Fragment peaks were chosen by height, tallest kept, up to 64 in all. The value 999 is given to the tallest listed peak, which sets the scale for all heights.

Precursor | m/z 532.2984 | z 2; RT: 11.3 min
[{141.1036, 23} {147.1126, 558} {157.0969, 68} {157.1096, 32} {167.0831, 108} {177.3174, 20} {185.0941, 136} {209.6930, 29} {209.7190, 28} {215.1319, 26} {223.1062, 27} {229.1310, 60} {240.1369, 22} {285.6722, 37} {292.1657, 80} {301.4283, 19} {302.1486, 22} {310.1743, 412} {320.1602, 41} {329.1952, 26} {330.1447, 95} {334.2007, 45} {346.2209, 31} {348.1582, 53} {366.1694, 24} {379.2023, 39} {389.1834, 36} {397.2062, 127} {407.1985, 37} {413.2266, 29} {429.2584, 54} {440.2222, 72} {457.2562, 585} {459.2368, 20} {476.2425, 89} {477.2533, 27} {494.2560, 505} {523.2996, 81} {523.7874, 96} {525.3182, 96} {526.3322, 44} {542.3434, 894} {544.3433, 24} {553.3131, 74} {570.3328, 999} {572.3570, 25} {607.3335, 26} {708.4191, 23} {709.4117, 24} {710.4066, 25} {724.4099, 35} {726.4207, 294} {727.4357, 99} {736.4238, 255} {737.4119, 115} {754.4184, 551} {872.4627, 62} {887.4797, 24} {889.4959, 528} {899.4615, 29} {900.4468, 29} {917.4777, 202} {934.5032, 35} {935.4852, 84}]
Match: RATQIPSYK, 99%
Elemental formula: C47H78N14O14 | Cleavages seen: 6 of 8 | Protein match: Prostatic acid phosphatase (ACP3, P15309) | Residues the ladder does not order: R1-T3
Peaks accounted for:
- b(5), 570.33
- b(4), 457.26
- y(1), 147.11
- b(7), 754.42
- y(4), 494.26
- y(2), 310.17
- a(7), 726.42
- b(7)-H2O, 736.42
- b(8), 917.48
- y(3), 397.21
- precursor-NH3²⁺, 523.79
- y(4)-H2O, 476.24
- precursor-H2O²⁺, 523.30
- y(2)-H2O, 292.17
- b(5)-NH3, 553.31
- b(4)-NH3, 440.22
- b(4)²⁺, 229.13
- a(4), 429.26
- b(6)²⁺, 334.20
- y(3)-H2O, 379.20
- b(5)²⁺, 285.67
- b(8)-H2O, 899.46
- b(8)-NH3, 900.45
- y(5), 607.33
- b(3), 329.20
- b(8)²⁺, 459.24

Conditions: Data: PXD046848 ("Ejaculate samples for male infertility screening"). The biological source of the sample is Homo sapiens. Sample details: material: seminal plasma; clinical group: healthy normozoospermic fertile. Digest: trypsin. Spectra were acquired on Q Exactive HF.